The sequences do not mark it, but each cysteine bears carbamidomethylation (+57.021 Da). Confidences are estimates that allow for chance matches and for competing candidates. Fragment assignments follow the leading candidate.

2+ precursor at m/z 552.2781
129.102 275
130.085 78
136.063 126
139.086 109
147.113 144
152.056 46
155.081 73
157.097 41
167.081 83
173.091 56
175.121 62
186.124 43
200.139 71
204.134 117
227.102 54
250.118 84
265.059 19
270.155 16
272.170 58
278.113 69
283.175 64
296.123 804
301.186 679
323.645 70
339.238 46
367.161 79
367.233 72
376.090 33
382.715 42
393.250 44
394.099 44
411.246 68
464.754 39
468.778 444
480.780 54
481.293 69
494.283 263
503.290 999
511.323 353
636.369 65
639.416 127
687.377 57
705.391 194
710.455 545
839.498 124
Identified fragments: 129.102 (y1-H2O), 130.085 (y1-NH3), 147.113 (y1), 155.081 (int. PG), 167.081 (b2-H3PO4), 186.124 (y2-H2O), 200.139 (int. AK), 204.134 (y2), 227.102 (int. PE), 265.059 (b2), 283.175 (y3-H2O), 296.123 (b3-H3PO4), 301.186 (y3), 339.238 (int. KPL), 367.161 (b4-H3PO4), 376.090 (b3-H2O), 394.099 (b3), 411.246 (y8-H2O++), 468.778 (y9++), 503.290 (prec-H3PO4++), 511.323 (y5), 636.369 (int. PEAKPL), 639.416 (y6), 705.391 (b7-H3PO4), 710.455 (y7), 839.498 (y8)
Match: S[+79.9663]PEAKPLPGK
Reliability: 99%
Matched intensity: 80%
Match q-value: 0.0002
Species: Homo sapiens
Residues whose order the peaks leave open: P6-L7

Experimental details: In terms of species, the sample is from Homo sapiens. The sample: material: cancer cell line. Digestion protease: trypsin. Instrument: Q Exactive Plus.